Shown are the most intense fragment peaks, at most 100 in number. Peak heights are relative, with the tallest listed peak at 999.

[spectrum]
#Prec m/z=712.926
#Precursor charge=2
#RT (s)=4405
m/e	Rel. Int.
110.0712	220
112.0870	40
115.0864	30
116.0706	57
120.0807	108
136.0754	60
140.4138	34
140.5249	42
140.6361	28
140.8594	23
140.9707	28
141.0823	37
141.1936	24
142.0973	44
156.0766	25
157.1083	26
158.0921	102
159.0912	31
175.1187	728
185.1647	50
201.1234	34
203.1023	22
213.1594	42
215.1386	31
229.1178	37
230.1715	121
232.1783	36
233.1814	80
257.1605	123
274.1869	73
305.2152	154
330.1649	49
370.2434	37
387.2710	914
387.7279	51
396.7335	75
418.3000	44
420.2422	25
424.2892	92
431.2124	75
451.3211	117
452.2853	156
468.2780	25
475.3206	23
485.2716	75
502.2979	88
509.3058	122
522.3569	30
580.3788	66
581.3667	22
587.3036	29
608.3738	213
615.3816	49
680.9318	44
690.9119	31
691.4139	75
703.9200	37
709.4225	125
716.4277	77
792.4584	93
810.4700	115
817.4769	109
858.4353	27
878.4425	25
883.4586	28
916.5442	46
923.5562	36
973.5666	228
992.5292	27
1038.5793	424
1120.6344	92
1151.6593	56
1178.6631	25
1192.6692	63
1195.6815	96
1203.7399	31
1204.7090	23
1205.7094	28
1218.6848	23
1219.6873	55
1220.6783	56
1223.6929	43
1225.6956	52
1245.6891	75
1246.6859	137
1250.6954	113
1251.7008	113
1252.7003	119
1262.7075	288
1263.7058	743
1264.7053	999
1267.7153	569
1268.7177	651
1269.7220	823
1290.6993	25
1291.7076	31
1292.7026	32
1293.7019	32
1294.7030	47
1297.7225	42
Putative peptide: [TMTpro]-FRTTIDVIR
How sure: 0.75
Assigned peaks: 112.0870 is imm(R-NH3); 120.0807 is imm(F); 157.1083 is y1-H2O; 158.0921 is y1-NH3; 175.1187 is y1; 305.2152 is intact tag; 330.1649 is internal TID; 370.2434 is y3-NH3; 387.2710 is y3; 396.7335 is b4-H2O(2+); 424.2892 is a1; 431.2124 is internal TTID; 452.2853 is b1; 485.2716 is y4-NH3; 502.2979 is y4; 580.3788 is a2; 608.3738 is b2; 615.3816 is y5; 691.4139 is b3-H2O; 703.9200 is precursor-H2O(2+); 709.4225 is b3; 716.4277 is y6; 792.4584 is b4-H2O; 810.4700 is b4; 817.4769 is y7; 923.5562 is b5; 973.5666 is y8; 1038.5793 is b6; 1120.6344 is b7-NH3

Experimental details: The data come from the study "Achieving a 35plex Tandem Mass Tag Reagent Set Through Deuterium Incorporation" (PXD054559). Species sampled: Homo sapiens. Sample details: material: cells. The enzyme used for digestion was trypsin. Note that fragmentation was by HCD.